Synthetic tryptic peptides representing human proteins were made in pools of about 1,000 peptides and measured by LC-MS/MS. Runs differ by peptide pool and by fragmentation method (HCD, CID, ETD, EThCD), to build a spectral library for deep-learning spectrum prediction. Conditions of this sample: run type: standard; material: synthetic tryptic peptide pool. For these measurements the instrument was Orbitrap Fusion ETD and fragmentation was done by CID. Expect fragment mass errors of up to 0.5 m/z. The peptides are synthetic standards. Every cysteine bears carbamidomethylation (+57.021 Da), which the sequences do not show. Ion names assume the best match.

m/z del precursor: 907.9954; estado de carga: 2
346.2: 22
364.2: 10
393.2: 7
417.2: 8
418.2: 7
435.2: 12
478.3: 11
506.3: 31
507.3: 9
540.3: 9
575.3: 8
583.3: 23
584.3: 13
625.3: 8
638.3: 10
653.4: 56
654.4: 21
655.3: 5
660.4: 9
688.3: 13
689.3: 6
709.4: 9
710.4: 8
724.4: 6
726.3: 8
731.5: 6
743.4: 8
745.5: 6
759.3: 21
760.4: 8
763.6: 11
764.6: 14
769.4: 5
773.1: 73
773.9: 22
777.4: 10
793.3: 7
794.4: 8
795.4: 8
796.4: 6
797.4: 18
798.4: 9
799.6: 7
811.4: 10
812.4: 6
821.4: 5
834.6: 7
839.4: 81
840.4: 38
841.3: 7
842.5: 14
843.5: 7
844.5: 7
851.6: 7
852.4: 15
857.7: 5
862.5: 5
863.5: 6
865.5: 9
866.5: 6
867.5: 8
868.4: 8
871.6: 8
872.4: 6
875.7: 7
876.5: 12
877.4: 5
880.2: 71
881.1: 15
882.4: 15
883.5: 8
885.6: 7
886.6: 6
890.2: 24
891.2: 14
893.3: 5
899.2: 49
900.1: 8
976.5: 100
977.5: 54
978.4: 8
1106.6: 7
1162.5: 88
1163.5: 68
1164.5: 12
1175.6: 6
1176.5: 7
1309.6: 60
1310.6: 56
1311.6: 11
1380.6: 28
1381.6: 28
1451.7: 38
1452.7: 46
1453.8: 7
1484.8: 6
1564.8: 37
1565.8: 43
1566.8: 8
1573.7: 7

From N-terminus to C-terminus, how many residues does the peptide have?
A total of 16 residues.

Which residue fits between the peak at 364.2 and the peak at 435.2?
Delta = 71.0; match: alanine (A) (residue mass 71.0).

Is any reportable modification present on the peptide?
No, there is none to report.

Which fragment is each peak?
ion	m/z
y9	976.5
y10	1162.5
b7	839.4
y10+i	1163.5
y11	1309.6
b6	653.4
y11+i	1310.6
y9+i	977.5
precursor-H2O²⁺	899.2
y14+i	1565.8
b7+i	840.4
y13	1451.7
y14	1564.8
b5	506.3
y12+i	1381.6
y12	1380.6
b3-H2O	346.2
b6+i	654.4
b4	435.2
y4	478.3
a7	811.4
b3	364.2
y6	709.4
b5+i	507.3
y13²⁺	726.3
a6	625.3
b4-H2O	417.2
b10	1106.6
b13	1484.8
b7-H2O	821.4

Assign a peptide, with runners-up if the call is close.
1. HLIAAFWAPVCAFLAK [firm, 99%]

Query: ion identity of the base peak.
At m/z 976.5: y9, corresponding to the last 9 residues (APVCAFLAK), charge 1+.